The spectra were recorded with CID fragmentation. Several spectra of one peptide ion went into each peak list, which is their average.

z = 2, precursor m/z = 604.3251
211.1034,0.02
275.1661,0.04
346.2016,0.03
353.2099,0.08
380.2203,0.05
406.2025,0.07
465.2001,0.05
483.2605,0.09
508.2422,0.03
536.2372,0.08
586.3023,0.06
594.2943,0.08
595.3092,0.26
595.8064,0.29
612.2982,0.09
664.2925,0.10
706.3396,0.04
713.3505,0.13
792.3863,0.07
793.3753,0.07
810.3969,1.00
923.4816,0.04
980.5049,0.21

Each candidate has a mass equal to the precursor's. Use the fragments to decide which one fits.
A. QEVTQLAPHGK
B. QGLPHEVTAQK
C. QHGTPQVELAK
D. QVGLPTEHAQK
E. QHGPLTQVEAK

QVGLPTEHAQK, option D. Matched b and y ions per candidate: 1 for A, 2 for B, 0 for C, 8 for D and 0 for E.

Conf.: secure
Matched peaks:
211.1034 b2-NH3
275.1661 y2
346.2016 y3
380.2203 b4-H2O
465.2001 internal-PTEH
483.2605 y4
536.2372 internal-PTEHA
594.2943 y5-H2O
595.3092 parent-H2O^2+
595.8064 parent-NH3^2+
612.2982 y5
664.2925 internal-PTEHAQ
713.3505 y6
792.3863 y7-H2O
793.3753 y7-NH3
810.3969 y7
923.4816 y8
980.5049 y9